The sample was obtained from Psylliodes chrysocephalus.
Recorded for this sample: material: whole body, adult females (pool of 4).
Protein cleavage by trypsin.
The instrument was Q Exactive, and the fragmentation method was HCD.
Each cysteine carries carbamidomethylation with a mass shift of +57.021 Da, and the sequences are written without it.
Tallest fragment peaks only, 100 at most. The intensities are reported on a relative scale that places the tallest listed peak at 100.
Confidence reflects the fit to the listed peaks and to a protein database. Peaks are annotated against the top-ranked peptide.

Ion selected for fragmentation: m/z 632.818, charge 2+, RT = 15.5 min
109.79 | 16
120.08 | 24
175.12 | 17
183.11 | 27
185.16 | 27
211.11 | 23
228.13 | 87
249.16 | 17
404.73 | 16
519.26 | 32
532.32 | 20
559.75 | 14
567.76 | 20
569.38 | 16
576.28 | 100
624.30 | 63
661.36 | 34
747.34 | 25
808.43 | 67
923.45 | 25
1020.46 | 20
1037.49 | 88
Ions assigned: 120.08: Imm-F | 211.11: b2-NH3 | 228.13: b2 | 404.73: y6^2+ | 519.26: y8^2+ | 532.32: y4 | 567.76: y9-NH3^2+ | 576.28: y9^2+ | 624.30: prec-NH3^2+ | 661.36: y5 | 808.43: y6 | 923.45: y7 | 1020.46: y8-NH3 | 1037.49: y8
Assignment: LNNDFEQTRK (0.99)
PTMs: none
Theoretical neutral mass: 1263.6208 Da
Share of listed intensity explained: 80%
Bonds covered: 6 of 9
Protein match: Uncharacterized protein (PSYICH_LOCUS3281, A0A9P0CEZ3)
Protein positions: 237-246